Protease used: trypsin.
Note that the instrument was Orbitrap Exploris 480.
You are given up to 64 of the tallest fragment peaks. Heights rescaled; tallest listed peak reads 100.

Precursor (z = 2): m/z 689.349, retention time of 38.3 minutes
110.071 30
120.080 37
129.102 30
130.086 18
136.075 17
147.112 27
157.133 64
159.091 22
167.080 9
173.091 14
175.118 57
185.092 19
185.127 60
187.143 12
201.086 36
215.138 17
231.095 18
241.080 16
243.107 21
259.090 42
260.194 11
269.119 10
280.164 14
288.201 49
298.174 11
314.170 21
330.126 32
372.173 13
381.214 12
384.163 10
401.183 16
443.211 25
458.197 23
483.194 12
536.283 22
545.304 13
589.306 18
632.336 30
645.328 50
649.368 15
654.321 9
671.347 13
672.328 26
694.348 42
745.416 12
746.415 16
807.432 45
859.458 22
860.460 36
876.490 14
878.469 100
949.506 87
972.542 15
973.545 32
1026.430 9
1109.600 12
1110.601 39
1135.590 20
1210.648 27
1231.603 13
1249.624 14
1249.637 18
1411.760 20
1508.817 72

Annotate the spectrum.
175.118 is y(1) +R, 288.201 is y(2) +I, 694.348 is y(5) +YQD, 807.432 is y(6) +I, 878.469 is y(7) +A, 949.506 is y(8) +A, 1135.590 is y(9) +W, 1249.637 is y(10) +N, 243.107 is b(3) +AGN, 860.460 is y(7)-18, 483.194 is b(5)-17, 136.075 is immonium Y, 159.091 is immonium W

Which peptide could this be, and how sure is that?
* AGNWAAIYQDIR: 99%
Further peaks fit a co-eluting peptide: LAEELPSLTHLNLSGNNLK, 3+, precursor 688.38. Ions: 147.112 is y(1), 185.127 is b(2), 260.194 is y(2), 314.170 is b(3), 443.211 is b(4), 545.304 is y(5), 632.336 is y(6), 745.416 is y(7), 859.458 is y(8), 972.542 is y(9), 1109.600 is y(10), 1210.648 is y(11)